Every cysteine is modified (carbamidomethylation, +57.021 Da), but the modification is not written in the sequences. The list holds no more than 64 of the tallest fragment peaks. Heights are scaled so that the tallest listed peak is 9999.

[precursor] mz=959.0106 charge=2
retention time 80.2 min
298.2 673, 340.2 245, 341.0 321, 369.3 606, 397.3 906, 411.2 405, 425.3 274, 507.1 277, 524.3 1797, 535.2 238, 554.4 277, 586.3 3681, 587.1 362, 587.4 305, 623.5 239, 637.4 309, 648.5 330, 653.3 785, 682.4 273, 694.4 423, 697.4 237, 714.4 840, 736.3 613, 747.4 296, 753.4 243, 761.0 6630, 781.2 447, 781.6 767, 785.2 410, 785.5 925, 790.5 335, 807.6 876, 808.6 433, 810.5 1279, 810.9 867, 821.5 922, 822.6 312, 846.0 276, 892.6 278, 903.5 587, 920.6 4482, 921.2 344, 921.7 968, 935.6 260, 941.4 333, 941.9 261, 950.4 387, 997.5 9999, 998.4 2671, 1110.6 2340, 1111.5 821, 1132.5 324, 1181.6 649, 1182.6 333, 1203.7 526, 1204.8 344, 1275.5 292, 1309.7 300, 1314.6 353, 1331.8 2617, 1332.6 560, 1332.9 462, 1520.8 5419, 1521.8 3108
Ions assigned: y5 (586.3), y6 (714.4), y7 (785.5), y9 (997.5), y10 (1110.6), y11 (1181.6), y12 (1309.7), y14 (1520.8), y14(2+) (761.0), y15(2+) (810.5), y16(2+) (846.0), b3 (298.2), b4 (397.3), b7 (736.3), b8 (807.6), b9 (920.6), b11 (1132.5), b12 (1203.7), b13 (1331.8), y6-NH3 (697.4), b8-NH3 (790.5), b9-NH3 (903.5), a4 (369.3), a9 (892.6), y5 iso1 (587.1), b8 iso1 (808.6), y9 iso1 (998.4), y10 iso1 (1111.5), y11 iso1 (1182.6), b12 iso1 (1204.8), b13 iso1 (1332.6), y14 iso1 (1521.8)
Peptide: LLAVPNQALPDAQPQDAR
Certainty: secure, 99%
Modified residues: none | Monoisotopic mass: 1916.0116 Da | Error: -2.6 ppm | Bonds covered: 10 of 17 | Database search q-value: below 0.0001 | Organism: Prymnesium parvum | Measured neutral mass: 1916.007 Da

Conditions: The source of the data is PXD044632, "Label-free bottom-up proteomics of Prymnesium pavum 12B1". The origin of the sample is Prymnesium parvum. Sample conditions: strain: 12B1; material: lyophilized cell pellet; extract: tryptic peptides (urea/SDS lysate). Digestion of the proteins employed trypsin. Fragmentation was carried out by CID, with Orbitrap Fusion as the instrument. Low-resolution MS/MS; allow 0.5 m/z on fragment masses.